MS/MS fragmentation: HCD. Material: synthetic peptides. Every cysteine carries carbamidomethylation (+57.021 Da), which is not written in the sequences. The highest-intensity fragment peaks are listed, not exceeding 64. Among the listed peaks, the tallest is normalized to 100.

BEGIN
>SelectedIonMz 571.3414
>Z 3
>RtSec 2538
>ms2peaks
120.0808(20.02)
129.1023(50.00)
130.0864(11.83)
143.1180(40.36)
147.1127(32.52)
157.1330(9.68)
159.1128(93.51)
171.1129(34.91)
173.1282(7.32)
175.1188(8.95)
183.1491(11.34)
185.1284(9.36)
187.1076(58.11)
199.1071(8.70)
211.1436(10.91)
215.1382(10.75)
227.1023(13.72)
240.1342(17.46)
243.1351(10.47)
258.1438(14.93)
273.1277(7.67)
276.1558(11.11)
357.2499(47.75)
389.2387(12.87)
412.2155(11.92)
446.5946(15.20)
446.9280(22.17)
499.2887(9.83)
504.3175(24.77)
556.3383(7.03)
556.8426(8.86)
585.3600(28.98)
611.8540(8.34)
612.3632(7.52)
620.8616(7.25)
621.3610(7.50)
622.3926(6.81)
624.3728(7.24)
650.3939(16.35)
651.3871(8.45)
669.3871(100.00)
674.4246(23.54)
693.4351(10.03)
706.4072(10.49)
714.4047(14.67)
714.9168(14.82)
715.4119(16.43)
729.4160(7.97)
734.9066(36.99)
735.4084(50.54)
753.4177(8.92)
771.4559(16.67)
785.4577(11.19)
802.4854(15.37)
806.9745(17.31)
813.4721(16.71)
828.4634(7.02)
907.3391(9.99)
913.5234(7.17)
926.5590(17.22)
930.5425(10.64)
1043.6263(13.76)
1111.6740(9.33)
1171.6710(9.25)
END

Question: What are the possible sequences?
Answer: VAIEKQLQQGIFPIK
ID confidence: 99%

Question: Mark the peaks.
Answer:
669.3871: b6
129.1023: y1-H2O
357.2499: y3
143.1180: a2
171.1129: b2
147.1127: y1
504.3175: y4
674.4246: y6
120.0808: imm(F)
240.1342: int. EK-H2O
806.9745: y14 2+
771.4559: y13 2+
715.4119: y12 2+ iso1
650.3939: y11 2+
802.4854: y7
258.1438: int. EK
714.9168: y12 2+
1043.6263: y9
130.0864: y1-NH3
183.1491: int. PI-CO
785.4577: y7-NH3
211.1436: int. PI
215.1382: int. IE-CO
930.5425: y8
706.4072: y12-NH3 2+
243.1351: int. IE
499.2887: int. IEKQ
157.1330: int. AI-CO
185.1284: int. AI
651.3871: b6-H2O
913.5234: y8-NH3